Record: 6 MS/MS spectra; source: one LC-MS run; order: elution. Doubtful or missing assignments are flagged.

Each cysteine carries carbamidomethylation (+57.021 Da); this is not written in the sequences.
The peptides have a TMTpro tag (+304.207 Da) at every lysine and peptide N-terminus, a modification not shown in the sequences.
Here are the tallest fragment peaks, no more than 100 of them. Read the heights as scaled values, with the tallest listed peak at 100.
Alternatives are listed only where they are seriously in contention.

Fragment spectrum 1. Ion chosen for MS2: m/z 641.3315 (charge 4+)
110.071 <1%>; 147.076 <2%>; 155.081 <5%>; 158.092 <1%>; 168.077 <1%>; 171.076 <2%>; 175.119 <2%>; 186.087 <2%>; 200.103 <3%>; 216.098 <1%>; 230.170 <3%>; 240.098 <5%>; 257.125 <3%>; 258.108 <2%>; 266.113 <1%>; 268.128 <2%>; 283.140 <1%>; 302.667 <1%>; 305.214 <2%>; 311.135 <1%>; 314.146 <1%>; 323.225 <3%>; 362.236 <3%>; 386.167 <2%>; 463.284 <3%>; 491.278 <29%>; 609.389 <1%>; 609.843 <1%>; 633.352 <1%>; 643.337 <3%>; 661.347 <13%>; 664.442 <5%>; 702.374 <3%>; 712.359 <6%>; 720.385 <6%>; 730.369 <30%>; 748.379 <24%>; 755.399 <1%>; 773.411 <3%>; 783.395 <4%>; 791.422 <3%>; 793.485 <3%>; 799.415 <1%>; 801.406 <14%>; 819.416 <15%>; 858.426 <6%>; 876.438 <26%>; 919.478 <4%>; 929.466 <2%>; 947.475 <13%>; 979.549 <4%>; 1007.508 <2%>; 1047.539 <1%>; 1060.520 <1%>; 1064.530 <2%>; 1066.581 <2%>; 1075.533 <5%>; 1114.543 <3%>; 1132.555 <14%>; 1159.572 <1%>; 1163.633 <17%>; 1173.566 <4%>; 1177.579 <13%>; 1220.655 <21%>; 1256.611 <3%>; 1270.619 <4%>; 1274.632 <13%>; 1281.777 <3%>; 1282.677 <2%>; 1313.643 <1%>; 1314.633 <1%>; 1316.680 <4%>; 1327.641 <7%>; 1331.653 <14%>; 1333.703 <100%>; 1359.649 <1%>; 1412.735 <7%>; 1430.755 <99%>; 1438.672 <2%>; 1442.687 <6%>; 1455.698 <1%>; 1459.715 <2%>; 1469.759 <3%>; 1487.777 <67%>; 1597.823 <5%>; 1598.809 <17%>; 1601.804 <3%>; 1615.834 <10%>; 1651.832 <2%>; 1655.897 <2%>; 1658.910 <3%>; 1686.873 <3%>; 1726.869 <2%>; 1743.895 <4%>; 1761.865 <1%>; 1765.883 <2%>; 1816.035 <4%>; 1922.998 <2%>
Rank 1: GEP[+15.9949]GSAGAQGPP[+15.9949]GPSGEEGKR (favoured)
Peaks accounted for:
* 175.12 = y1
* 664.44 = y3
* 793.49 = y4
* 979.55 = y6
* 1066.58 = y7
* 1163.63 = y8
* 1220.66 = y9
* 1333.70 = y10
* 1430.76 = y11
* 1487.78 = y12
* 1615.83 = y13
* 1686.87 = y14
* 1743.90 = y15
* 362.24 = b1
* 491.28 = b2
* 661.35 = b4
* 748.38 = b5
* 819.42 = b6
* 876.44 = b7
* 947.48 = b8
* 1075.53 = b9
* 1132.56 = b10
* 158.09 = y1-NH3
* 1316.68 = y10-NH3
* 1412.74 = y11-H2O
* 1469.76 = y12-H2O
* 1597.82 = y13-H2O
* 1598.81 = y13-NH3
* 799.42 = y13-H2O++
* 1726.87 = y15-NH3
* 643.34 = b4-H2O
* 730.37 = b5-H2O
* 801.41 = b6-H2O
* 858.43 = b7-H2O
* 929.47 = b8-H2O
* 1114.54 = b10-H2O
* 463.28 = a2
* 633.35 = a4
* 720.39 = a5
* 791.42 = a6
* 919.48 = a8
* 1047.54 = a9
* 155.08 = internal GP
* 171.08 = internal P[+15.9949]G
* 186.09 = internal QG
* 200.10 = internal AQ
* 216.10 = internal GSA
* 240.10 = internal P[+15.9949]GS-H2O
* 257.13 = internal GAQ
* 258.11 = internal P[+15.9949]GS
* 268.13 = internal GPP[+15.9949]
* 283.14 = internal QGP
* 314.15 = internal GAQG
* 386.17 = internal P[+15.9949]GSAG
* 305.21 = intact tag

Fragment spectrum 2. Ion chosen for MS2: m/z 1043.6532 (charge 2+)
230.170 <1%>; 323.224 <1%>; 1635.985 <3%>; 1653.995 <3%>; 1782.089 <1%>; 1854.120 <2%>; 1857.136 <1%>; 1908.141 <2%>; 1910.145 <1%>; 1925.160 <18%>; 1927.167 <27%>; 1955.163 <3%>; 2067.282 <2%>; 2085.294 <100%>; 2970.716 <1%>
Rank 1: KKESVEK and a sodium ion in place of a proton (+21.982 Da), position not fixed by the fragments (uncertain)
Peaks accounted for:
* 1635.99 = b6

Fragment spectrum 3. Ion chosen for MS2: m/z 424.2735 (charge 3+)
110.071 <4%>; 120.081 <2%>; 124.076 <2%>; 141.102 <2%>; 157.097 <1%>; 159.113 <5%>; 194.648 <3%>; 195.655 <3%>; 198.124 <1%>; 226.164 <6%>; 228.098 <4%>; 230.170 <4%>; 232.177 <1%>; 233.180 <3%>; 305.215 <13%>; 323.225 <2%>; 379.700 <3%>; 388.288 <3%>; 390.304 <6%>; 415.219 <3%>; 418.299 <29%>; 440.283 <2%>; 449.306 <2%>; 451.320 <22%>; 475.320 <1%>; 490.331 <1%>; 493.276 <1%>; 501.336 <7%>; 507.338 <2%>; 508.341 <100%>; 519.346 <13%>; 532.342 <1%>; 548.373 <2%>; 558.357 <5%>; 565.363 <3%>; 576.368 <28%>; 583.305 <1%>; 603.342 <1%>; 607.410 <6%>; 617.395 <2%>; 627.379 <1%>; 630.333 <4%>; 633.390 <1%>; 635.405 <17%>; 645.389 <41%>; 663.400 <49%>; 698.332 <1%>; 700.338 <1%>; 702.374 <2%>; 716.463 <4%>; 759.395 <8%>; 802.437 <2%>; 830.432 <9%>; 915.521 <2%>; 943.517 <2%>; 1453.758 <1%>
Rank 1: ITGSVGK with an M+1 precursor (secure)
Chemical formula: C44[13C]14H102N10[15N]4O16
Peaks accounted for:
* 451.32 = y1
* 226.16 = y1++
* 508.34 = y2
* 607.41 = y3
* 418.30 = b1
* 519.35 = b2
* 576.37 = b3
* 663.40 = b4
* 490.33 = y2-H2O
* 501.34 = b2-H2O
* 558.36 = b3-H2O
* 645.39 = b4-H2O
* 390.30 = a1
* 548.37 = a3
* 635.41 = precursor++
* 157.10 = internal VG
* 305.22 = intact tag

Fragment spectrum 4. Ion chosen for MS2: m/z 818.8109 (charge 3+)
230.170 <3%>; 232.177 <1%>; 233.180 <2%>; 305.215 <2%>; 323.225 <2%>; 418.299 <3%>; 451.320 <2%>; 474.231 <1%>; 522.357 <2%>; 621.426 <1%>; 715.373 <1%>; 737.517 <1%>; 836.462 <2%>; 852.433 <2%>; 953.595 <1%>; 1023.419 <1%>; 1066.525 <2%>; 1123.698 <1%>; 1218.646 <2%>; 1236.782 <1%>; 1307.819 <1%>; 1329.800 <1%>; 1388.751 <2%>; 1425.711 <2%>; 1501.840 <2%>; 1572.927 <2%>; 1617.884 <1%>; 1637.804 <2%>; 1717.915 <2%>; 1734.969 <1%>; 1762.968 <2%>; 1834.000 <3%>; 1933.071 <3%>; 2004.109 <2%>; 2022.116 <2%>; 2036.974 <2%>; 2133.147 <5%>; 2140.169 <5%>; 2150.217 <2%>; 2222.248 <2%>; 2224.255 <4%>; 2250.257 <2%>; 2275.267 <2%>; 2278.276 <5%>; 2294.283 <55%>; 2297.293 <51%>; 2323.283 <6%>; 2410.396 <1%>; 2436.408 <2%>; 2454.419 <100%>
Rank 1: unassigned

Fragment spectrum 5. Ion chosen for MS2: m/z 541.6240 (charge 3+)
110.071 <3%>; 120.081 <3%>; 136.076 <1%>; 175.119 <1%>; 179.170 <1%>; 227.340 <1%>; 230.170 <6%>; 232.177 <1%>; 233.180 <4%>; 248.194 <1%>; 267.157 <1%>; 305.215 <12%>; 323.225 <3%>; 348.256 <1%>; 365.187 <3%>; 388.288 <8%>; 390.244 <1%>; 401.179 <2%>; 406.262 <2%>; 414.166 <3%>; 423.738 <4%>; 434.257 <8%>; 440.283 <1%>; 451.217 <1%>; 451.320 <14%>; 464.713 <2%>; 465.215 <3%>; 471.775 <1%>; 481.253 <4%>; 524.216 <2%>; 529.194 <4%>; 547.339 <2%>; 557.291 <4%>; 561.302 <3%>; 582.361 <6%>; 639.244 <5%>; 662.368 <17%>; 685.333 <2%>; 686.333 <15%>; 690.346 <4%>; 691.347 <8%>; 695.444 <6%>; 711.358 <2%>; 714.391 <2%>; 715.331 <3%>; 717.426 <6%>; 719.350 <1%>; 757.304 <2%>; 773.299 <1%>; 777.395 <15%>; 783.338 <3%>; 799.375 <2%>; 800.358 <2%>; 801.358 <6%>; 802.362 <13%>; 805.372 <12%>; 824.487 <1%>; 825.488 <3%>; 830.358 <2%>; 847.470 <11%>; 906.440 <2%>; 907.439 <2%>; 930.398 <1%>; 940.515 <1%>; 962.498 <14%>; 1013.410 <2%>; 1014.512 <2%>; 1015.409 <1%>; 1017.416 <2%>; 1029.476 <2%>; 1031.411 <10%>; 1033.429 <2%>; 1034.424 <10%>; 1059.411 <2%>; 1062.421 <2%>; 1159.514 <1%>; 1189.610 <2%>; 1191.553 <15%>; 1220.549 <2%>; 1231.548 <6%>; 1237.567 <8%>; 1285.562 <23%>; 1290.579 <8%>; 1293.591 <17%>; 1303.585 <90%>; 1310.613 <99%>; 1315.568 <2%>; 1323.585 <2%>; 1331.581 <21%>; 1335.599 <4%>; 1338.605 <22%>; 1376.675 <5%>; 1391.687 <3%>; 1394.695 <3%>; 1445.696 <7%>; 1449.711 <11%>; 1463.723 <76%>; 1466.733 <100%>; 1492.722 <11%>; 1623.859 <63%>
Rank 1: ELDDELMK + a sodium ion in place of a proton (+21.982 Da) (site open) (uncertain)
Peaks accounted for:
* 451.32 = y1
* 582.36 = y2
* 695.44 = y3
* 423.74 = y4++
* 481.25 = y5++
* 1189.61 = y7
* 434.26 = b1
* 547.34 = b2
* 662.37 = b3
* 777.40 = b4
* 406.26 = a1
* 305.22 = intact tag

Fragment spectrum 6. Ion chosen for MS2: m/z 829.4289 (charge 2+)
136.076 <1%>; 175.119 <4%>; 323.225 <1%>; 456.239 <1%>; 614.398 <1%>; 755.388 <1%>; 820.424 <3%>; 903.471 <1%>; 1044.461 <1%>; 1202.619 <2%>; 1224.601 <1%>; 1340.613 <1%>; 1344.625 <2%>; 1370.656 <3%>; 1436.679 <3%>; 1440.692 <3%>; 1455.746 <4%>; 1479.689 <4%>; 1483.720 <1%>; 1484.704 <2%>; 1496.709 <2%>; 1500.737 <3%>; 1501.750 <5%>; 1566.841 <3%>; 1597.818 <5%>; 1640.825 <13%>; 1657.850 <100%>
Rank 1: EGIECEVINLR, carrying a sodium ion in place of a proton (+21.982 Da) at an undetermined site (uncertain)
Peaks accounted for:
* 175.12 = y1
* 614.40 = y5
* 903.47 = y7
* 1202.62 = y10
* 456.24 = b1
* 755.39 = b4
* 1044.46 = b6
* 1370.66 = b9
* 820.42 = precursor-H2O++
* 1657.85 = precursor

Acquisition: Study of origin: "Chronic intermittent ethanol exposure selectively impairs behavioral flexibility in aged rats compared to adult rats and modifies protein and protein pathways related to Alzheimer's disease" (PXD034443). The sample was taken from Rattus norvegicus. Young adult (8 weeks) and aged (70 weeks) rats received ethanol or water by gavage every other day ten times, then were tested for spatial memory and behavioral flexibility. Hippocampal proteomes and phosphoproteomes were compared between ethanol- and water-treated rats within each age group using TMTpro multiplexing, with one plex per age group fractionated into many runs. The sample: material: hippocampus; time: aged (70 weeks old at start); tmt mix: ethanol gavage and water gavage rats; fraction: 14. The digest was prepared with trypsin. Acquisition was done on Q Exactive HF.